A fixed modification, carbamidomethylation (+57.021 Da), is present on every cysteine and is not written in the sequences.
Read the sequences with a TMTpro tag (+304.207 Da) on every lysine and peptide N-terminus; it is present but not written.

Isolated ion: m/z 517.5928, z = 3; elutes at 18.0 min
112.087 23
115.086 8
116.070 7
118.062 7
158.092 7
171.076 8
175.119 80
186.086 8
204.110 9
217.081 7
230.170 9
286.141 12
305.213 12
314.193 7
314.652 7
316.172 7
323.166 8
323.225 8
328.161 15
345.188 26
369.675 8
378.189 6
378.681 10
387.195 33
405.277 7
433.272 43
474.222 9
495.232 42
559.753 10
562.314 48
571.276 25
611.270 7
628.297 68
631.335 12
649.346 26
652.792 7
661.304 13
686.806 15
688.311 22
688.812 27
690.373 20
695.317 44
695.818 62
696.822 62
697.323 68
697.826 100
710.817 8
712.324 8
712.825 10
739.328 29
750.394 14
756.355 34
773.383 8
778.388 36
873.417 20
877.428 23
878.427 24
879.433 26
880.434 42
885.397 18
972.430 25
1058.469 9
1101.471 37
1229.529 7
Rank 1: QESEQGPCRR
Reliability: near certain
Formula: C55[13C]7H104N20[15N]2O22S | Monoisotopic mass: 1549.7592 Da | Precursor error: -1.7 ppm | Explained intensity: 47% | Bond coverage: 6 of 9 | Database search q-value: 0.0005 | Protein match: Insulin-like growth factor-binding protein 5 (IGFBP5, P24593) | Position in protein: 185-194 | Precursor neutral mass: 1549.757 Da | Stretches of unproven order: G6-R9
Assigned peaks: 112.087 immonium R-NH3, 158.092 y1-NH3, 175.119 y1, 186.086 int. QG, 217.081 int. ES, 286.141 y4-NH3^2, 305.213 tag ion, 314.193 y2-NH3, 314.652 y5-NH3^2, 323.166 y5^2, 378.681 y6-NH3^2, 387.195 y6^2, 405.277 a1, 433.272 b1, 474.222 y3-NH3, 495.232 y8^2, 559.753 y9^2, 562.314 b2, 571.276 y4-NH3, 628.297 y5-NH3, 631.335 b3-H2O, 649.346 b3, 750.394 a4, 756.355 y6-NH3, 773.383 y6, 778.388 b4, 885.397 y7-NH3, 972.430 y8-NH3, 1101.471 y9-NH3

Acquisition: The origin of the sample is Homo sapiens. Enzyme used for proteolysis: trypsin. How were the spectra acquired? On Orbitrap Exploris 480, using HCD.